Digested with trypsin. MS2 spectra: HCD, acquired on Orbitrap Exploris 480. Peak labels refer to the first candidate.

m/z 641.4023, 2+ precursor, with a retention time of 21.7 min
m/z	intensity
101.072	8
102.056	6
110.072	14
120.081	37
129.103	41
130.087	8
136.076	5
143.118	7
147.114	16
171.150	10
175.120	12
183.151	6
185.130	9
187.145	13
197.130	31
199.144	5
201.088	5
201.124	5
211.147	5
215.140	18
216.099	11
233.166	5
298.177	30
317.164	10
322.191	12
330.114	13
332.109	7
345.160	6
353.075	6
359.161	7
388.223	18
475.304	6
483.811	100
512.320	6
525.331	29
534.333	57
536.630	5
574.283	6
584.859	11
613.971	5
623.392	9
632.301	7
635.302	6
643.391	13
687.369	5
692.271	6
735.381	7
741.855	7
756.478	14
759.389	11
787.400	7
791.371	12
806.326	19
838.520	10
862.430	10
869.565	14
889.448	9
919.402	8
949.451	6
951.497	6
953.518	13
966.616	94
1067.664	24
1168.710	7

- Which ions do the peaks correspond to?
    147.114 y_1
  388.223 y_4
  643.391 y_6
  756.478 y_7
  869.565 y_8
  966.616 y_9
  483.811 y_9 2+
  1067.664 y_10
  534.333 y_10 2+
  1168.710 y_11
  584.859 y_11 2+
  215.140 b_2
  129.103 y_1-H2O
  130.087 y_1-NH3
  525.331 y_10-H2O 2+
  197.130 b_2-H2O
  298.177 b_3-H2O
  187.145 a_2
  183.151 internal PL-CO
  211.147 internal PL

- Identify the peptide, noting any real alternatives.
  LTTPLIRVPGSK
Confidence in the match: 99%

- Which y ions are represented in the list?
  y1, y4, y6, y7, y8, y9, y10 and y11.